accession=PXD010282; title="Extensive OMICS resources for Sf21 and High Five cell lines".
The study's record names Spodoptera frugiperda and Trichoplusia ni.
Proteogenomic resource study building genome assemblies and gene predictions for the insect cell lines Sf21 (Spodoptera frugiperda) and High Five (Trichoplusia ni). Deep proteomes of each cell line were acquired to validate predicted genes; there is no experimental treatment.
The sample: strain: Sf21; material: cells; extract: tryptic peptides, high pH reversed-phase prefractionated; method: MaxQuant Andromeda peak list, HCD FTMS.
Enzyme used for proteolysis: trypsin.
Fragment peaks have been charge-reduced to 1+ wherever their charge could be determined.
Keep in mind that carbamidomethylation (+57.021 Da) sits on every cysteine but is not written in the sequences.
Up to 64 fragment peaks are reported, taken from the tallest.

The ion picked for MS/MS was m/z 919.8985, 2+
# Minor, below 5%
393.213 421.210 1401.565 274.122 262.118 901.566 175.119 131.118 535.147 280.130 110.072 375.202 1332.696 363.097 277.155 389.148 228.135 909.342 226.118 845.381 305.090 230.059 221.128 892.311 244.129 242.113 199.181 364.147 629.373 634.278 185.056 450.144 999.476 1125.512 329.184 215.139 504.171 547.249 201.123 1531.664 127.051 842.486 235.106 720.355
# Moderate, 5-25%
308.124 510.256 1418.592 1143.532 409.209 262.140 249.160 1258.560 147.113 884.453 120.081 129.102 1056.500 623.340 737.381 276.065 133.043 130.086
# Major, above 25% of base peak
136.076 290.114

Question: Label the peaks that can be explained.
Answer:
ion	m/z
y1+	147.113
y2+	262.140
y3+	409.209
y4+	510.256
y5+	623.340
y6+	737.381
y7+	884.453
y8+	999.476
y9+	1056.500
y10+	1143.532
y11+	1258.560
y12+	1418.592
y13+	1531.664
b3+	308.124
b4+	421.210
y1-H2O+	129.102
y1-NH3+	130.086
y2-H2O+	244.129
y6-NH3+	720.355
y10-H2O+	1125.512
y12-NH3+	1401.565
b2-H2O+	127.051
b3-H2O+	290.114
a3+	280.130
a4+	393.213
internal-LT	215.139
internal-NL	228.135
internal-YI-CO	249.160
internal-FN	262.118
internal-IC	274.122
internal-CD	276.065
internal-YI	277.155
internal-NLT	329.184
internal-CDS	363.097
internal-FNL	375.202
internal-ICD	389.148
F immonium	120.081
C(cam) immonium	133.043
Y immonium	136.076

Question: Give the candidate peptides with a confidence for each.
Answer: GSYICDSGDFNLTFDK
Certainty: 0.99
Other candidates: n/a

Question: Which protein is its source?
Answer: Protein SHQ1 homolog (SFRICE_004010, A0A2H1VKS2, Spodoptera frugiperda), residues 63 to 78; it is shared, with other genes numbering 2.

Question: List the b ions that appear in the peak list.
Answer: b3 and b4.

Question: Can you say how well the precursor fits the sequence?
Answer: The calculated m/z is 919.8987, so the error is -0.2 ppm.

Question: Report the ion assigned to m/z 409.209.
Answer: m/z 409.209 represents y3+, namely the last 3 residues (FDK), charge 1+.